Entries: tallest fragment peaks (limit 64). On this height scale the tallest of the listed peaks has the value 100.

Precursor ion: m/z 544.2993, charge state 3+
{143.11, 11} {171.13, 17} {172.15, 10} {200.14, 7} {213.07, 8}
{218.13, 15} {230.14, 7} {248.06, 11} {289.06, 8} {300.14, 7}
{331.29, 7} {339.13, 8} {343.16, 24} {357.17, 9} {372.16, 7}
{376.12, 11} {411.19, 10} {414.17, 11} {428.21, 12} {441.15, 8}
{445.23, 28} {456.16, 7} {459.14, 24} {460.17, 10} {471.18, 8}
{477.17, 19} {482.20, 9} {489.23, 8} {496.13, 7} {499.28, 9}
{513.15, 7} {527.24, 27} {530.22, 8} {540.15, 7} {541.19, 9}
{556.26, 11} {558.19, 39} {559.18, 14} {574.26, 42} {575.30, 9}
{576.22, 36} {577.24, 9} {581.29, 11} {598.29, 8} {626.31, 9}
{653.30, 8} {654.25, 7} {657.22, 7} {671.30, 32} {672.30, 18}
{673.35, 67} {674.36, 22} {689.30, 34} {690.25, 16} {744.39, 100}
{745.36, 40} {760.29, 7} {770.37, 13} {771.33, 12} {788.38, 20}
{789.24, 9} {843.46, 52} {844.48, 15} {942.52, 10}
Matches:
- SC[+57.0215]QTVLVVAVENLAK (confident)
Mods: carbamidomethylation on C2 | Precursor error: +0.0 ppm | Cleavages seen: 12 of 14 | Precursor neutral mass: 1629.876 Da | Residues whose order the peaks leave open: S1-C2, A14-K15
Interpreted peaks: 744.39 -> y7; 673.35 -> y6; 843.46 -> y8; 574.26 -> y5; 745.36 -> y7 13C; 558.19 -> b5-H2O; 576.22 -> b5; 689.30 -> b6; 671.30 -> b6-H2O; 445.23 -> y4; 459.14 -> b4-H2O; 674.36 -> y6 13C; 788.38 -> b7; 477.17 -> b4; 690.25 -> b6 13C; 844.48 -> y8 13C; 218.13 -> y2; 770.37 -> b7-H2O; 428.21 -> y4-NH3; 376.12 -> b3; 556.26 -> y5-H2O; 248.06 -> b2; 942.52 -> y9; 789.24 -> b7 13C; 577.24 -> b5 13C; 575.30 -> y5 13C; 331.29 -> y3; 200.14 -> y2-H2O

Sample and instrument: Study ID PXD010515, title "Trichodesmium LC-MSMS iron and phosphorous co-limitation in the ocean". The analysed material came from Trichodesmium erythraeum IMS101. Sample details: strain: IMS101. Digestion enzyme: trypsin. Run on Orbitrap Fusion. Fragment m/z values are accurate only to about 0.5.